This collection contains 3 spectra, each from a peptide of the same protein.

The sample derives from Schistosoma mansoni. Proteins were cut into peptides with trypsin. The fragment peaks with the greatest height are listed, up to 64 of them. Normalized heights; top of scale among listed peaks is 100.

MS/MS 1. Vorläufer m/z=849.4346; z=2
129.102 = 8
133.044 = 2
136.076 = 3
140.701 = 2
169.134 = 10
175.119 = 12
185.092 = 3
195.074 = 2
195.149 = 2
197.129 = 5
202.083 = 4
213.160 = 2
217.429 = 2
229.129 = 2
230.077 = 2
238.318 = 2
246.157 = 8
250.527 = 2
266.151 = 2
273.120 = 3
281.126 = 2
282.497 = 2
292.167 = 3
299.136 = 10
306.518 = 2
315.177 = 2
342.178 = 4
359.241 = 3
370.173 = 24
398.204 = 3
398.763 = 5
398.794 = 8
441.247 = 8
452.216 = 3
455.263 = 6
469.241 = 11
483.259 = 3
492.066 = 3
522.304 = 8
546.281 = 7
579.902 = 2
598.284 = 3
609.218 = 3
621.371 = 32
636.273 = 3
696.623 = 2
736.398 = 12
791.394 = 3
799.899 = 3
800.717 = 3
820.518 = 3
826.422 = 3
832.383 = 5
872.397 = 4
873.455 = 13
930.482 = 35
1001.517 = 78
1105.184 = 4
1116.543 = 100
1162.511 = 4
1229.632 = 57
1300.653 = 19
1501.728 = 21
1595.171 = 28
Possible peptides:
1) VPSNAIDAGHDVYIAR, 99%
Peaks accounted for:
136.076: immonium Y
169.134: a2
175.119: y1
185.092: int(PS)
197.129: b2
202.083: int(SN)
229.129: y2-NH3
246.157: y2
266.151: b3-H2O
273.120: int(SNA)
281.126: int(PSN-H2O)
299.136: int(PSN)
359.241: y3
370.173: int(PSNA)
398.204: b4
441.247: a5
452.216: b5-NH3
469.241: b5
483.259: int(PSNAI)
522.304: y4
598.284: int(PSNAID)
621.371: y5
736.398: y6
791.394: y15-NH3^2
799.899: y15^2
873.455: y7
930.482: y8
1001.517: y9
1116.543: y10
1229.632: y11
1501.728: y14

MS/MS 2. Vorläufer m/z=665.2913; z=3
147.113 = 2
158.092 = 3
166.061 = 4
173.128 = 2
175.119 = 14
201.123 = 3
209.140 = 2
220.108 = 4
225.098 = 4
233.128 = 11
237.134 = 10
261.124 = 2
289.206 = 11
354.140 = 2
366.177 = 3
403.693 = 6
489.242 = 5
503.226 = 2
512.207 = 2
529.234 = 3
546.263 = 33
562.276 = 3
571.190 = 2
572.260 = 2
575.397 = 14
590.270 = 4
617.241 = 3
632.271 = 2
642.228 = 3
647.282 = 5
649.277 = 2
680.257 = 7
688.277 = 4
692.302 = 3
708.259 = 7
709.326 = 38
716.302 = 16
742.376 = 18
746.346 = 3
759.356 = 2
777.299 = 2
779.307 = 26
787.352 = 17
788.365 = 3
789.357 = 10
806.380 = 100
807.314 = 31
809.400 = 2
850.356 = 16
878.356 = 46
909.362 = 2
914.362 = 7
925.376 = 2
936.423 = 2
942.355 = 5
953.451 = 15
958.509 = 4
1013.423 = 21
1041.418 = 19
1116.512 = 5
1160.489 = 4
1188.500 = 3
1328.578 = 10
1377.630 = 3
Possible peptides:
1) VHESHGC[+57.0215]AYFPYGGQER, 99%
Peaks accounted for:
158.092: y1-NH3
175.119: y1
209.140: a2
225.098: int(SH)
233.128: int(PY-CO)
237.134: b2
261.124: int(PY)
354.140: int(HES)
366.177: b3
403.693: y7^2
489.242: y4
503.226: int(PYGGQ)
512.207: b9-H2O^2
529.234: y5-NH3
546.263: y5
562.276: a5
572.260: b5-H2O
590.270: b5
632.271: y16^3
647.282: b6
692.302: y6-NH3
709.326: y6
788.365: y7-H2O
789.357: y7-NH3
806.380: y7
807.314: b7
878.356: b8
936.423: y8-NH3
953.451: y8
1013.423: a9
1041.418: b9
1116.512: y9
1160.489: a10
1188.500: b10

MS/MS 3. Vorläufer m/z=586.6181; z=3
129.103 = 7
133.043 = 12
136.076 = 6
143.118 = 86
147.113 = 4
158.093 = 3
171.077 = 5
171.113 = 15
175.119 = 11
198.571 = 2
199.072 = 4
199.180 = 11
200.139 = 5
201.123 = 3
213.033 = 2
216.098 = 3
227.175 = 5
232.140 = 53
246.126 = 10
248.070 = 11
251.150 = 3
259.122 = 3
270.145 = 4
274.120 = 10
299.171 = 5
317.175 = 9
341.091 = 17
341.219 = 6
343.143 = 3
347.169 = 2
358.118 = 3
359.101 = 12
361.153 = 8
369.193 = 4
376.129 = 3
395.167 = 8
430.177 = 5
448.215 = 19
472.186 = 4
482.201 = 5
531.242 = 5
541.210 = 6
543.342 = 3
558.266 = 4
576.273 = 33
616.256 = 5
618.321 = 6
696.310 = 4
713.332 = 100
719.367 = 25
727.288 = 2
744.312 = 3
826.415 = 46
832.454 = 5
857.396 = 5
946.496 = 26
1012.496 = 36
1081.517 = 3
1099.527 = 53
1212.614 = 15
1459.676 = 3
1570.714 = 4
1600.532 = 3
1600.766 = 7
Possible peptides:
1) GIQSC[+57.0215]LSWIHQTDGR, 99%
Peaks accounted for:
133.043: immonium C(cam)
143.118: a2
158.093: y1-NH3
171.113: b2
175.119: y1
201.123: int(LS)
216.098: y4-NH3^2
232.140: y2
246.126: int(C[+57.0215]L-CO)
248.070: int(SC[+57.0215])
251.150: int(IH)
274.120: int(C[+57.0215]L)
299.171: b3
343.143: int(SC[+57.0215]L-H2O)
347.169: y3
358.118: int(QSC[+57.0215]-H2O)
361.153: int(SC[+57.0215]L)
376.129: int(QSC[+57.0215])
448.215: y4
482.201: int(HQTD)
558.266: y5-H2O
576.273: y5
696.310: y6-NH3
713.332: y6
826.415: y7
1012.496: y8
1081.517: y9-H2O
1099.527: y9
1212.614: y10
1459.676: y12
1570.714: y13-NH3
Another precursor seems to contribute: LLNITSIQDR [z=2] - b2 227.175, b3 341.219, y5 618.321, y6 719.367, y7 832.454, y8 946.496

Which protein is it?
DUF3421 domain-containing protein (G4V7P2).

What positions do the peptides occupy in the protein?
GIQSCLSWIHQTDGR (7-21), VPSNAIDAGHDVYIAR (22-37), VHESHGCAYFPYGGQER (128-144).

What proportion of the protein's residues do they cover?
Covered residues: 48/156 (31%).